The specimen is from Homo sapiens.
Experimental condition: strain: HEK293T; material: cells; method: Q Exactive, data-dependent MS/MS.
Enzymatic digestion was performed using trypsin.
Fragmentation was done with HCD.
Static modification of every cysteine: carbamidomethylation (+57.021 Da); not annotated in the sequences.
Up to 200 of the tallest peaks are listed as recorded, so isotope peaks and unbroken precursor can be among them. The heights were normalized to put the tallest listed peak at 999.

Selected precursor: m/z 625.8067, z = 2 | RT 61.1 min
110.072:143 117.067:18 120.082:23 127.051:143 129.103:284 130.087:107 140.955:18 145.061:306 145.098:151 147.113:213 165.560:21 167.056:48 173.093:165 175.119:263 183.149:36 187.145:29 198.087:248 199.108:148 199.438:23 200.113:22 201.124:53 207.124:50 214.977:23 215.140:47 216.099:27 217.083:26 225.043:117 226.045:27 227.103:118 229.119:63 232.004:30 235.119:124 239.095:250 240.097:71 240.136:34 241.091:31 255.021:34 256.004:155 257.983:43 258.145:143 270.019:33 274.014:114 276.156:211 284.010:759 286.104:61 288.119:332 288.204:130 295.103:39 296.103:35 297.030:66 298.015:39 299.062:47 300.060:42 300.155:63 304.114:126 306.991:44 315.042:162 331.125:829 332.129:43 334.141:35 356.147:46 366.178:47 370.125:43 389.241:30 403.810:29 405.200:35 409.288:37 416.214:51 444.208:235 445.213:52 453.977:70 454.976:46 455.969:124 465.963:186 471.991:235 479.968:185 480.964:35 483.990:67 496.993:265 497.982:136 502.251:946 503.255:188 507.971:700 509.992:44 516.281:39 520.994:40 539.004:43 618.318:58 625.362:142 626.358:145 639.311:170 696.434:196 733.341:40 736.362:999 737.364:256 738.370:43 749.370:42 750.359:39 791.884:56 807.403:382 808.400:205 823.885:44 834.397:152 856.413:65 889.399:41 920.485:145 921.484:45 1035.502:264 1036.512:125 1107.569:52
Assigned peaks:
| m/z | ion |
|---|---|
| 147.113 | y1 +K |
| 276.156 | y2 +E |
| 405.200 | y3 +E |
| 502.251 | y4 +P |
| 639.311 | y5 +H |
| 736.362 | y6 +P |
| 807.403 | y7 +A |
| 920.485 | y8 +L |
| 1035.502 | y9 +D |
| 145.061 | b1 +[Carbamyl]-T |
| 216.099 | b2 +A |
| 331.125 | b3 +D |
| 444.208 | b4 +L |
| 129.103 | y1-H2O |
| 130.087 | y1-NH3 |
| 258.145 | y2-H2O |
| 198.087 | b2-H2O |
| 366.178 | b7-H2O^2+ |
| 117.067 | a1 |
| 416.214 | a4 |
| 199.108 | internal PE-CO |
| 201.124 | internal DL-CO |
| 207.124 | internal PH-CO |
| 227.103 | internal PE |
| 229.119 | internal DL |
| 235.119 | internal PH |
| 300.155 | internal ADL |
| 356.147 | internal PEE |
| 110.072 | imm(H) |
| 200.113 | internal PE-CO isotope |
| 332.129 | b3 isotope |
| 445.213 | b4 isotope |
| 503.255 | y4 isotope |
| 737.364 | y6 isotope |
| 738.370 | y6 2nd isotope |
| 808.400 | y7 isotope |
| 921.484 | y8 isotope |
| 1036.512 | y9 isotope |
Shortlist:
1. [Carbamyl]-TADLAPHPEEK (firm, 99%)
PTMs: carbamylation on the N-terminus
Calculated monoisotopic mass: 1249.5939 Da
Error: +4.0 ppm
Bond coverage: 10 of 10
Protein match: Calcium uptake protein 1, mitochondrial (MICU1, Q9BPX6)
Residues: 89-99
Organism: Homo sapiens
Residues whose order the peaks leave open: none